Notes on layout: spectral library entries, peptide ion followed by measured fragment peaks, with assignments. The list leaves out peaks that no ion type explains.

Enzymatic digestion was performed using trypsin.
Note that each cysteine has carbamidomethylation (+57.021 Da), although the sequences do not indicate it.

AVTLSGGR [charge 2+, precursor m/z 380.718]
```text
590.32 [1.00] y_6
376.20 [0.39] y_4
489.28 [0.24] y_5
143.12 [0.14] a_2
171.11 [0.08] b_2
289.16 [0.08] y_3
254.15 [0.06] b_3-H2O
272.16 [0.06] b_3
295.66 [0.06] y_6^2
215.14 [0.04] int(TL)
359.17 [0.04] y_4-NH3
367.24 [0.04] b_4-H2O
671.39 [0.03] y_7-H2O
175.12 [0.03] y_1
158.09 [0.03] y_1-NH3
```
Probability correct: 98%